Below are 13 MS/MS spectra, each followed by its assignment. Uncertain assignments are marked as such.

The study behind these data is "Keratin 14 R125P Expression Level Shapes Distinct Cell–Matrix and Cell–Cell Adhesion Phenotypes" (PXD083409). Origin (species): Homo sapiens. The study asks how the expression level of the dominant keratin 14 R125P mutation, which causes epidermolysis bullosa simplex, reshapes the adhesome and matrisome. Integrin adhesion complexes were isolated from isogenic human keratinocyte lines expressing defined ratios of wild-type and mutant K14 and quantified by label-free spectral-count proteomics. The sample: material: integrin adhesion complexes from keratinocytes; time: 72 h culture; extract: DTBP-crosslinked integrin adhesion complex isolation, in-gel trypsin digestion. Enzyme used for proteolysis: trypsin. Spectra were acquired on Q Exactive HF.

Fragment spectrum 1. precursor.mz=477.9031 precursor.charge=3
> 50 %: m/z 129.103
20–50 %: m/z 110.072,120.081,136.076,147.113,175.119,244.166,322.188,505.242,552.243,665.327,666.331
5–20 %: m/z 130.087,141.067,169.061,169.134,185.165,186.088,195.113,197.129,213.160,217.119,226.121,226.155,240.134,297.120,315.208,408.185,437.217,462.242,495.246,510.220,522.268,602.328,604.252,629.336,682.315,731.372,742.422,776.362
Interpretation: EGQKPPEGFM(ox)APK (secure, 99%)
Molecular formula: C63H98N16O20S
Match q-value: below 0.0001
Ions assigned: immonium F = 120.081; y1-H2O = 129.103; y1-NH3 = 130.087; y1 = 147.113; b2-H2O = 169.061; y2-H2O = 226.155; y2 = 244.166; b3-H2O = 297.120; y3 = 315.208; y4 = 462.242; y9²⁺ = 495.246; b5-H2O = 522.268; y6 = 666.331; y7-CH4SO = 731.372

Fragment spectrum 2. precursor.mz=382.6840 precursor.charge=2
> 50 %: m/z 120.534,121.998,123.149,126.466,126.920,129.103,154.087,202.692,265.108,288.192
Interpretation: KTLEGGC(cam) (uncertain, 60%); alternatively other (uncertain, 40%)
Ions assigned: nothing assigned

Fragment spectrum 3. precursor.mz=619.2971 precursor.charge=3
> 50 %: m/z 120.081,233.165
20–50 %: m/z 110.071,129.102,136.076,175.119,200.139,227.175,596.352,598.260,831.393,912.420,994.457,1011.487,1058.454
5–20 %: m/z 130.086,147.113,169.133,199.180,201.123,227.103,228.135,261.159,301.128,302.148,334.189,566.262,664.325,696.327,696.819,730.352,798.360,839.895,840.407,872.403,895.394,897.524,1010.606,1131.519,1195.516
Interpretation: IFGFPVHYTDVSNM(ox)GR (probable, 90%)
Molecular formula: C84H122N22O24S
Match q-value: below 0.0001
Ions assigned: immonium H = 110.071; immonium F = 120.081; immonium Y = 136.076; y1 = 175.119; a2 = 233.165; b2 = 261.159; int HY = 301.128; int GFP = 302.148; int PVH = 334.189; y10-CH4SO²⁺ = 566.262; y10²⁺ = 598.260; y12-CH4SO²⁺ = 664.325; y12²⁺ = 696.327; b13-H2O²⁺ = 730.352; y14²⁺ = 798.360; y8-CH4SO = 831.393; y8 = 895.394; y9-CH4SO = 994.457; y9 = 1058.454; y10-CH4SO = 1131.519; y10 = 1195.516

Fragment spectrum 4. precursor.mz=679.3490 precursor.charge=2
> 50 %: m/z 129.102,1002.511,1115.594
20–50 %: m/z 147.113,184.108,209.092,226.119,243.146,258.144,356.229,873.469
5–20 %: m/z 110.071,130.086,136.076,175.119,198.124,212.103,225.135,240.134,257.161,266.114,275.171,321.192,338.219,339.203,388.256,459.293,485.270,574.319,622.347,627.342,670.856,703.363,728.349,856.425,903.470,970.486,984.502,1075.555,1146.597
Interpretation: NPAATC(cam)VDLQLR (probable, 90%)
Molecular formula: C56H96N18O19S
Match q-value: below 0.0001
Ions assigned: y1 = 175.119; a2 = 184.108; b2 = 212.103; b3-NH3 = 266.114; y5-NH3 = 627.342; y7 = 903.470; y9 = 1075.555; y10 = 1146.597

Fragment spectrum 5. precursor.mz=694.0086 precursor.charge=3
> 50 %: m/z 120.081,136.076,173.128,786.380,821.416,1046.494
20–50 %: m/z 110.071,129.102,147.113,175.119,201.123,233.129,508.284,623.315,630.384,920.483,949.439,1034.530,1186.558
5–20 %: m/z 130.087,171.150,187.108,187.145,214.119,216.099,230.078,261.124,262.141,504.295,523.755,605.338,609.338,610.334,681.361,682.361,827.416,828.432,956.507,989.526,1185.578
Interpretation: RSFITTDVNPYYDSFVR (secure, 99%)
Molecular formula: C95H138N24O29
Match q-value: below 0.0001
Ions assigned: immonium F = 120.081; immonium Y = 136.076; y1 = 175.119; int VN = 214.119; int PY-CO = 233.129; int PY = 261.124; b4 = 504.295; y4 = 508.284; y8²⁺ = 523.755; b5 = 605.338; y5 = 623.315; y6 = 786.380; b7 = 821.416; b8 = 920.483; y7 = 949.439; b9 = 1034.530; y8 = 1046.494

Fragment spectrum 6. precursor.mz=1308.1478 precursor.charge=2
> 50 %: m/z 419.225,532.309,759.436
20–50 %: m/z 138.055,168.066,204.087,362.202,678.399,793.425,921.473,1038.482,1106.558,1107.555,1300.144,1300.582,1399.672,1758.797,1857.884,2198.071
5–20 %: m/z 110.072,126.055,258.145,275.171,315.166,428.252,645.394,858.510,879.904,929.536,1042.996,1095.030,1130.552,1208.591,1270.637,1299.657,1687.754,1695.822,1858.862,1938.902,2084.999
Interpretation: ISGVALHDQGQYEC(cam)QAVNIIGSQK (secure, 99%)
Molecular formula: C111H179N33O38S
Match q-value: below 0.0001
Ions assigned: immonium H = 110.072; b3 = 258.145; y2 = 275.171; int SGVA = 315.166; y3 = 362.202; y4 = 419.225; b5 = 428.252; y5 = 532.309; y6 = 645.394; b7 = 678.399; y7 = 759.436; b8 = 793.425; y8 = 858.510; b9 = 921.473; y9 = 929.536; b11 = 1106.558; b11 M+1 = 1107.555

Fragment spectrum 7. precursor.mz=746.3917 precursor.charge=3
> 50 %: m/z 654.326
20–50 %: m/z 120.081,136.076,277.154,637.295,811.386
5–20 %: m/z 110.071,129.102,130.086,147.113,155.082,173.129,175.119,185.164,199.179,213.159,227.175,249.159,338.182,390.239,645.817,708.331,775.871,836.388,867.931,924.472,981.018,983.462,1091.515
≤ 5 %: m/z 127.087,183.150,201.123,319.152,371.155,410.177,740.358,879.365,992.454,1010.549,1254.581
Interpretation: YLLLLAAGDPREEVHGEAQR (probable, 90%)
Molecular formula: C98H157N29O31
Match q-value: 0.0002
Ions assigned: immonium H = 110.071; immonium Y = 136.076; y1 = 175.119; int LL-CO = 199.179; int LL = 227.175; a2 = 249.159; b2 = 277.154; b3 = 390.239; y11-NH3²⁺ = 645.817; y11²⁺ = 654.326; y13²⁺ = 740.358; y14²⁺ = 775.871; y15²⁺ = 811.386; y16²⁺ = 867.931; y17²⁺ = 924.472; y18²⁺ = 981.018

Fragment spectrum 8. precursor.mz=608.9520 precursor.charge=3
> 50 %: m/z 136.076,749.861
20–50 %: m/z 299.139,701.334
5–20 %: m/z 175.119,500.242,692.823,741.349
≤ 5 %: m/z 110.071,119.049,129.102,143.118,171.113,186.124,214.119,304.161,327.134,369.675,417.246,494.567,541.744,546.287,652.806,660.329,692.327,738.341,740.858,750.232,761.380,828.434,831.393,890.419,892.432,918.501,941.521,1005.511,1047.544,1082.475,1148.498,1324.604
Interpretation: YYPPREEETNEIER (secure, 99%)
Molecular formula: C79H117N21O29
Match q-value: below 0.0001
Ions assigned: immonium Y = 136.076; y1 = 175.119; a2 = 299.139; y2 = 304.161; b2 = 327.134; y3 = 417.246; y12³⁺ = 500.242; y4 = 546.287; y10²⁺ = 652.806; y5 = 660.329; y11-H2O²⁺ = 692.327; y11-NH3²⁺ = 692.823; y11²⁺ = 701.334; int PPREEE = 738.341; y12-H2O²⁺ = 740.858; y12-NH3²⁺ = 741.349; y12²⁺ = 749.861; y6 = 761.380; y13²⁺ = 831.393; y7 = 890.419; y9 = 1148.498

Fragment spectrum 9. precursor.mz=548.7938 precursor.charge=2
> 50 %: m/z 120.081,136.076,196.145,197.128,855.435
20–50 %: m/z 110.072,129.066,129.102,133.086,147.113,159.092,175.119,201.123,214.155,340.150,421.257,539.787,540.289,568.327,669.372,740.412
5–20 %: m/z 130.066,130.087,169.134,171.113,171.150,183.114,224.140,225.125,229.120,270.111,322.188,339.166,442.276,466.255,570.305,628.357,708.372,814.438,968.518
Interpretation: QIDATFVRF (secure, 99%)
Molecular formula: C51H77N13O14
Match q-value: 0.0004
Ions assigned: immonium F = 120.081; int ID-CO = 201.123; a2 = 214.155; b2-H2O = 224.140; b2-NH3 = 225.125; int ID = 229.120; y2 = 322.188; b3-H2O = 339.166; b3-NH3 = 340.150; y3 = 421.257; b8²⁺ = 466.255; parent-H2O²⁺ = 539.787; parent-H2O²⁺ M+1 = 540.289; y4 = 568.327; y5 = 669.372; y6 = 740.412; y7 = 855.435; y8 = 968.518

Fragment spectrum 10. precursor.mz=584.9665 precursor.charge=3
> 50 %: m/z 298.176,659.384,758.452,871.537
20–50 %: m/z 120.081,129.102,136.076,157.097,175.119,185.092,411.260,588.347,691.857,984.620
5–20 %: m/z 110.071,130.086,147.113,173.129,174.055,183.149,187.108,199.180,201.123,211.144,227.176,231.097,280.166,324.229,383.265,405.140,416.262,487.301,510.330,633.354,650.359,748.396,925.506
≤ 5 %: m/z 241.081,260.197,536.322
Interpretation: IRQDDTSSSINFLTR (uncertain, 60%); alternatively other (uncertain, 40%)
Ions assigned: immonium F = 120.081; y1 = 175.119; y4 = 536.322; y5 = 650.359

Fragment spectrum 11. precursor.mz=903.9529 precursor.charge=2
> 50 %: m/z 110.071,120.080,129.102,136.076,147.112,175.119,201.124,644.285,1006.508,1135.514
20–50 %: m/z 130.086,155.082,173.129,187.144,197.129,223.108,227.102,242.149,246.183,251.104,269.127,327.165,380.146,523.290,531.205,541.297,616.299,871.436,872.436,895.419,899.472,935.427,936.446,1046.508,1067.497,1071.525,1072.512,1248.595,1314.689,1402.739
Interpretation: SLGSLTIAEPAM(ox)IAEC(cam)K (probable, 90%)
Molecular formula: C76H131N19O27S2
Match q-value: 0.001
Ions assigned: y1-H2O = 129.102; y1-NH3 = 130.086; y1 = 147.112; a2 = 173.129; b2 = 201.124; b4-H2O = 327.165; b6-H2O = 541.297; y8-CH4SO = 871.436; y8 = 935.427; y10 = 1135.514; y11 = 1248.595

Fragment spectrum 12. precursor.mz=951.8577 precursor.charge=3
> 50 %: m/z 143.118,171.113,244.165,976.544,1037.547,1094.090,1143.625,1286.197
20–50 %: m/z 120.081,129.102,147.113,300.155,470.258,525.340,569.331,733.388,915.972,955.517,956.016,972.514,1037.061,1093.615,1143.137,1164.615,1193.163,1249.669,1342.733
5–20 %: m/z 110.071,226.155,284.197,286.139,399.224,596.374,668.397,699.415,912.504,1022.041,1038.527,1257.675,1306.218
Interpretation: AVLGEVVLYSGARPLSHQPGPEAPALPK (probable, 90%)
Molecular formula: C130H209N35O37
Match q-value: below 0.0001
Ions assigned: immonium H = 110.071; y1-H2O = 129.102; a2 = 143.118; y1 = 147.113; b2 = 171.113; y2-H2O = 226.155; y2 = 244.165; b3 = 284.197; int GEV = 286.139; int LGE = 300.155; int VLGE = 399.224; b5 = 470.258; y5 = 525.340; b6 = 569.331; y6 = 596.374; b7 = 668.397; y19²⁺ = 955.517; y19²⁺ M+1 = 956.016; y10 = 976.544

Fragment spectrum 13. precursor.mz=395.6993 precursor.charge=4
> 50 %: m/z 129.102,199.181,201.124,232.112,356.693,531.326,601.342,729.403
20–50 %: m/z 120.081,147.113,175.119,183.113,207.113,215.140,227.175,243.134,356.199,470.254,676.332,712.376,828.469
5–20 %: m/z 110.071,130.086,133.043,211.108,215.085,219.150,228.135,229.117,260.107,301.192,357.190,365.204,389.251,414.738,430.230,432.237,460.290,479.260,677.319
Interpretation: HEDQLEVTREPAR (probable, 90%)
Molecular formula: C65H106N22O24
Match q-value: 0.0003
Ions assigned: immonium H = 110.071; y1 = 175.119; y6-H2O²⁺ = 356.199; y6-NH3²⁺ = 356.693; y6²⁺ = 365.204; y7²⁺ = 414.738; y8-H2O²⁺ = 470.254; y8²⁺ = 479.260; y6-NH3 = 712.376; y6 = 729.403; y7 = 828.469